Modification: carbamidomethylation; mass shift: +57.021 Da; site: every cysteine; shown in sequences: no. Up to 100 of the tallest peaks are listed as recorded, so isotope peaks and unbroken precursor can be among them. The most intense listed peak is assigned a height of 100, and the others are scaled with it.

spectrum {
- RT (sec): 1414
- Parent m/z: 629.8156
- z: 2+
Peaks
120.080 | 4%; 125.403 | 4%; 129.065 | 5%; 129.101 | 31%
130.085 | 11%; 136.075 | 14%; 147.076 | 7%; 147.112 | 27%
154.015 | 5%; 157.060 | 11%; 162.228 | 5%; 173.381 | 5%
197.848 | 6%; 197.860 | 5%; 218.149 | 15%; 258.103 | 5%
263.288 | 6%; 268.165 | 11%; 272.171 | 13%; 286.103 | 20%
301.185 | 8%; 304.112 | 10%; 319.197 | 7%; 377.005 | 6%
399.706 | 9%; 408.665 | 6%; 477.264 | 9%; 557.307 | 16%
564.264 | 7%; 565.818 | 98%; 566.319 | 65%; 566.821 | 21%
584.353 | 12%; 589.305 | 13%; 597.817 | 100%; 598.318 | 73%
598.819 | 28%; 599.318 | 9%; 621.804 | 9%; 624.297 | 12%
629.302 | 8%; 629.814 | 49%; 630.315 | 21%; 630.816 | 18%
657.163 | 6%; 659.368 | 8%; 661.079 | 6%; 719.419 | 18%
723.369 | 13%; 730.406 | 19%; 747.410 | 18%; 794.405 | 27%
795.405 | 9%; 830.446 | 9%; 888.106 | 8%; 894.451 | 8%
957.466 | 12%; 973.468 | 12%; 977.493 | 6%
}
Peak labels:
129.10,y1-H2O+
130.09,y1-NH3+
136.08,imm Y
147.11,y1+
218.15,y2+
301.19,y3-CH4SO+
584.35,b5+
597.82,precursor-CH4SO++
598.32,precursor-CH4SO++ isotope
598.82,precursor-CH4SO++ 2nd isotope
599.32,precursor-CH4SO++ 3rd isotope
629.81,precursor++
630.32,precursor++ isotope
630.82,precursor++ 2nd isotope
719.42,a6+
747.41,b6+
830.45,b7-CH4SO+
894.45,b7+
Top hit: RITVNYM(ox)M(ox)AK (confidence 0.90)
Chemical formula: C53H91N15O16S2
Theoretical neutral mass: 1257.6210 Da
Explained intensity: 47%
Cleavages seen: 5 of 9
Measured neutral mass: 1257.617 Da
Likely interfering peptide: SSEYAVM(ox)SATAK/2 at m/z 630.79, with b3+ 304.11, y3+ 319.20, y5+ 477.26, y6+ 624.30, y7+ 723.37, y8+ 794.41, y9+ 957.47

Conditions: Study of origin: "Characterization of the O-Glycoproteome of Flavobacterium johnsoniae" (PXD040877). The sample analysed here came from Flavobacterium johnsoniae UW101. Peptides were produced with trypsin as the protease. Mass spectrometer used: Orbitrap Fusion Lumos.